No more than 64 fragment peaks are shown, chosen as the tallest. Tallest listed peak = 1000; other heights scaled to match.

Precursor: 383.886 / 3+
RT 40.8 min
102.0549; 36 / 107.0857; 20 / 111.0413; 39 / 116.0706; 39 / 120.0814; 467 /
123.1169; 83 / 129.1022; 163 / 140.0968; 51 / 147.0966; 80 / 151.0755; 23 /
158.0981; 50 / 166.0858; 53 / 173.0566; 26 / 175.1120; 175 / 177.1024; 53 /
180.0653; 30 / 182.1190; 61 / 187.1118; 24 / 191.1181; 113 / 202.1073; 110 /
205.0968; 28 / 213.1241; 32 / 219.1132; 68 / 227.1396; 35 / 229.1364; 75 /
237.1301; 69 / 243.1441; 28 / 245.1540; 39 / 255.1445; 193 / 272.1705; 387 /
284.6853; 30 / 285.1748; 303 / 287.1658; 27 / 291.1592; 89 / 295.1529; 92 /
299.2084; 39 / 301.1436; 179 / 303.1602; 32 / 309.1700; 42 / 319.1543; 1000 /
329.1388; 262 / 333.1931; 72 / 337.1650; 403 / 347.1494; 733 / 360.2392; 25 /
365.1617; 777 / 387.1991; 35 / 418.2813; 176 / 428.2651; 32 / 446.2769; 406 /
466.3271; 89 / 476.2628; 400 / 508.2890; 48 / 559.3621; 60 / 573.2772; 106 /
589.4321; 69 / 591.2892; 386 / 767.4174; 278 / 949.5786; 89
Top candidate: KGFILDGFPR
P(correct): 0.99
PTMs: none; Molecular formula: C55H84N14O13; Monoisotopic mass: 1148.6342 Da; Share of listed intensity explained: 30%; Bonds covered: 5 of 9; Measured neutral mass: 1148.636 Da; Order taken from the database: K1-F3, G7-F8, P9-R10
Ion assignments:
- 120.08: immonium F
- 446.28: b4
- 476.26: y4
- 272.17: y2
- 591.29: y5
- 255.14: y2-NH3
- 418.28: a4
- 573.28: y5-H2O
- 333.19: b3
- 559.36: b5
- 428.27: b4-H2O

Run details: Enzymatic digestion was performed using trypsin.